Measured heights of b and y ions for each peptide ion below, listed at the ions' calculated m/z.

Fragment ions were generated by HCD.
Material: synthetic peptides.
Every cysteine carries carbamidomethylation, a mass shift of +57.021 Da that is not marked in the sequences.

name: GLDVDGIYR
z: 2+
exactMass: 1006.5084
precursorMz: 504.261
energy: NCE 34
mz_values: [171.113, 175.119, 286.140, 312.161, 338.182, 451.266, 500.235, 508.288, 623.315, 722.383, 837.410]
intensity_values: [440, 207, 474, 7, 100, 30, 20, 860, 830, 434, 999]
label: ["b2+", "y1+", "b3+", "y5++", "y2+", "y3+", "b5+", "y4+", "y5+", "y6+", "y7+"]

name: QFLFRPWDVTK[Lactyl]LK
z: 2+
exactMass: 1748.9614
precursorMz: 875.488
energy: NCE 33
mz_values: [147.113, 260.197, 276.134, 389.218, 460.313, 488.264, 561.361, 595.311, 645.835, 660.429, 692.388, 737.924, 745.893, 811.459, 975.520, 1058.588, 1090.547, 1189.615, 1214.689, 1290.663, 1361.758, 1490.779, 1603.863, 1621.910]
intensity_values: [562, 559, 200, 158, 336, 53, 205, 45, 42, 293, 210, 47, 51, 96, 55, 251, 999, 290, 95, 704, 91, 423, 217, 77]
label: ["y1+", "y2+", "b2+", "b3+", "y3+", "b7++", "y4+", "b9++", "b10++", "y5+", "b5+", "y11++", "b11++", "y12++", "b7+", "y8+", "b8+", "b9+", "y9+", "b10+", "y10+", "b11+", "b12+", "y12+"]

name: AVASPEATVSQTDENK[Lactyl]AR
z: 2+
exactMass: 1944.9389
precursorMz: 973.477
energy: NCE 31
mz_values: [171.113, 175.119, 242.150, 246.156, 329.182, 426.235, 446.272, 555.277, 560.315, 626.314, 689.358, 696.342, 727.362, 804.385, 809.389, 852.905, 905.432, 1033.491, 1041.521, 1120.523, 1219.591, 1320.639, 1391.676, 1520.719, 1617.771, 1704.803, 1775.841]
intensity_values: [482, 134, 301, 28, 141, 27, 67, 18, 71, 57, 155, 9, 81, 105, 304, 29, 237, 30, 13, 999, 336, 383, 214, 49, 355, 74, 13]
label: ["b2+", "y1+", "b3+", "y2+", "b4+", "b5+", "y3+", "b6+", "y4+", "b7+", "y5+", "y12++", "b8+", "y6+", "y14++", "y15++", "y7+", "y8+", "b11+", "y9+", "y10+", "y11+", "y12+", "y13+", "y14+", "y15+", "y16+"]

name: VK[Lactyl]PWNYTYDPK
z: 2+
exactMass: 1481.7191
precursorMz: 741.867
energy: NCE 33
mz_values: [147.113, 244.166, 300.192, 312.155, 359.193, 397.245, 522.256, 592.275, 623.304, 786.367, 900.410, 1086.489, 1183.542]
intensity_values: [127, 999, 541, 36, 64, 20, 82, 74, 128, 84, 221, 136, 835]
label: ["y1+", "y2+", "b2+", "y5++", "y3+", "b3+", "y4+", "y9++", "y5+", "y6+", "y7+", "y8+", "y9+"]

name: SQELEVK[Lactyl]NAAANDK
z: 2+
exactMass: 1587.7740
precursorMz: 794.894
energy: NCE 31
mz_values: [147.113, 216.098, 262.140, 345.140, 376.183, 447.220, 458.225, 501.764, 518.257, 566.286, 587.267, 589.294, 664.328, 686.336, 703.337, 886.452, 903.453, 1002.521, 1071.532, 1131.564, 1373.691]
intensity_values: [366, 999, 438, 623, 289, 309, 270, 203, 379, 87, 212, 249, 12, 233, 266, 34, 310, 293, 9, 253, 19]
label: ["y1+", "b2+", "y2+", "b3+", "y3+", "y4+", "b4+", "y9++", "y5+", "y10++", "b5+", "y6+", "b12++", "b6+", "y7+", "b7+", "y8+", "y9+", "b9+", "y10+", "y12+"]

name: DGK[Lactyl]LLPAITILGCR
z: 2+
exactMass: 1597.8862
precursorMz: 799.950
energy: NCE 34
mz_values: [173.056, 175.119, 373.172, 392.171, 486.256, 599.340]
intensity_values: [17, 113, 999, 12, 202, 37]
label: ["b2+", "y1+", "b3+", "y3+", "b4+", "b5+"]

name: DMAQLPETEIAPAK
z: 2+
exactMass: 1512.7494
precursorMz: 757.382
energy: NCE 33
mz_values: [147.113, 218.150, 247.075, 315.203, 318.112, 386.240, 446.170, 478.258, 499.324, 559.254, 628.366, 729.414, 858.457, 955.509, 1068.594, 1196.652, 1267.689]
intensity_values: [43, 29, 453, 282, 279, 205, 196, 69, 57, 90, 25, 70, 36, 999, 176, 31, 30]
label: ["y1+", "y2+", "b2+", "y3+", "b3+", "y4+", "b4+", "y9++", "y5+", "b5+", "y6+", "y7+", "y8+", "y9+", "y10+", "y11+", "y12+"]

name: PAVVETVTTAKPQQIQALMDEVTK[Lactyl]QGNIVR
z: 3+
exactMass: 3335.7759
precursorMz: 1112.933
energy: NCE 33
mz_values: [169.097, 175.119, 268.166, 274.187, 367.234, 387.271, 496.277, 558.336, 597.324, 686.394, 696.393, 797.440, 881.989, 886.510, 987.558, 1086.627, 1120.589, 1184.636, 1215.669, 1321.203, 1322.731, 1330.696, 1421.261, 1461.737, 1485.782, 1535.316, 1574.821, 1645.858, 1773.916, 1887.000]
intensity_values: [999, 335, 930, 104, 375, 85, 329, 354, 247, 440, 169, 108, 136, 276, 720, 355, 111, 95, 478, 92, 94, 630, 102, 659, 174, 91, 457, 396, 256, 94]
label: ["b2+", "y1+", "b3+", "y2+", "b4+", "y3+", "b5+", "y5+", "b6+", "y6+", "b7+", "b8+", "b17++", "y7+", "y8+", "y9+", "y19++", "y20++", "y10+", "y23++", "b13+", "y11+", "y25++", "y12+", "y26++", "y27++", "y13+", "y14+", "y15+", "y16+"]

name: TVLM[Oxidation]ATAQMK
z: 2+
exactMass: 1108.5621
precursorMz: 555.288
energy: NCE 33
mz_values: [147.113, 201.123, 278.153, 314.207, 398.688, 406.212, 455.230, 461.243, 477.249, 578.297, 649.334, 796.369, 832.423, 909.453]
intensity_values: [184, 819, 161, 167, 57, 111, 250, 23, 238, 308, 999, 550, 151, 568]
label: ["y1+", "b2+", "y2+", "b3+", "y7++", "y3+", "y8++", "b4+", "y4+", "y5+", "y6+", "y7+", "b8+", "y8+"]

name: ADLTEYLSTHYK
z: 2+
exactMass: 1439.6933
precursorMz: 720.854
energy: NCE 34
mz_values: [147.113, 187.071, 300.155, 310.176, 401.203, 447.235, 456.235, 520.756, 530.246, 548.283, 571.280, 627.822, 635.315, 685.335, 693.309, 748.399, 911.462, 1040.505, 1131.532, 1141.552, 1254.636, 1294.595]
intensity_values: [138, 255, 240, 260, 194, 408, 35, 15, 65, 252, 92, 26, 727, 31, 42, 679, 999, 785, 18, 765, 86, 16]
label: ["y1+", "b2+", "b3+", "y2+", "b4+", "y3+", "y7++", "y8++", "b5+", "y4+", "y9++", "y10++", "y5+", "y11++", "b6+", "y6+", "y7+", "y8+", "b10+", "y9+", "y10+", "b11+"]